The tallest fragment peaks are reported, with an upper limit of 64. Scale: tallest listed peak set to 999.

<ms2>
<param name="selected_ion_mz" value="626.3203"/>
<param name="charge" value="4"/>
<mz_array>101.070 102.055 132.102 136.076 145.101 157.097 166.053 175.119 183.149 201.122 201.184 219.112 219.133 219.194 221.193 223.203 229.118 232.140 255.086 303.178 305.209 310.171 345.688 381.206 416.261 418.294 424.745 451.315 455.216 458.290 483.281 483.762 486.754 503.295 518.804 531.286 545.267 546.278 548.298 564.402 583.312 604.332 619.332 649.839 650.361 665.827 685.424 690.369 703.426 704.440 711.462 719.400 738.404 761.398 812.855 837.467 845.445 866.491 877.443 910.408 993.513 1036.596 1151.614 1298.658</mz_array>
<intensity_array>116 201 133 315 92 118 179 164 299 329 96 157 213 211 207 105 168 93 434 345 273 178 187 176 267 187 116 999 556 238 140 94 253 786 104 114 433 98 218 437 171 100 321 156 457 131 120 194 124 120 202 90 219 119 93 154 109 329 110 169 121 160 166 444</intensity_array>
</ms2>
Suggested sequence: (+304.21)-DQAAAASAAADTISTLDAFTSSL - 0.90
Formula: C99[13C]7H172N27[15N]O41 | Calculated monoisotopic mass: 2501.2440 Da | Precursor error: +3.2 ppm | Bond coverage: 6 of 22 | Measured neutral mass: 2501.252 Da
Annotated peaks: 101.070 Q immonium, 132.102 y1, 201.122 y2-H2O, 219.133 y2, 305.209 whole tag, 548.298 b2, 619.332 b3, 690.369 b4, 761.398 b5

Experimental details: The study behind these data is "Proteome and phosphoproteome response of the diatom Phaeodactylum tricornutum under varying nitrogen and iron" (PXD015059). The sample was prepared from Phaeodactylum tricornutum. Sample conditions: material: cells. Cleaved with trypsin. MS/MS acquired on LTQ Orbitrap Velos.